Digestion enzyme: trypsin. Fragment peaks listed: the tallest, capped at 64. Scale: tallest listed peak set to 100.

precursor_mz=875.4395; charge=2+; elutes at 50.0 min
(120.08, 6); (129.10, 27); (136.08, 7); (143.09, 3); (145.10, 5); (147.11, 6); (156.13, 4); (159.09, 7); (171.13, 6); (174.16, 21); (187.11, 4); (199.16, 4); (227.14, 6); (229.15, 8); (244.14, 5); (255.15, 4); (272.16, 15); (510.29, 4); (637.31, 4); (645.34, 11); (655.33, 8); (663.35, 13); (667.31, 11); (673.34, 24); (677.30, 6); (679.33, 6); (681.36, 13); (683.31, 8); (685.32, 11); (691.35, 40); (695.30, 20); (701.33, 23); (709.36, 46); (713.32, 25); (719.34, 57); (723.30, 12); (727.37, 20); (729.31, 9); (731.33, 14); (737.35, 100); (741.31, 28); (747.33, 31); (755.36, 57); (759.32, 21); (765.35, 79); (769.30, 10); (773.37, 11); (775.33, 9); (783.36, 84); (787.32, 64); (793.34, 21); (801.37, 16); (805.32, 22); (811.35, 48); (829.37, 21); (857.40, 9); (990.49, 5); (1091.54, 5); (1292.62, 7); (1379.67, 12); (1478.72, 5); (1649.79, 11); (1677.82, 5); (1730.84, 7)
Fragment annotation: 120.08: Imm-F | 136.08: Imm-Y | 145.10: a2 | 147.11: y1 | 272.16: b3 | 510.29: y4 | 857.40: b9-H2O | 990.49: y8 | 1091.54: y9 | 1292.62: y11 | 1379.67: y12 | 1478.72: y13
Assignment: TAVVSSNTDFAFSLYK, fairly high, 90%
Modifications: none | Precursor error: +1.3 ppm | Backbone bonds with an ion: 7 of 15 | Observed mass: 1748.864 Da | Stretches of unproven order: T1-V3, S6-N7, D9-F12, S13-Y15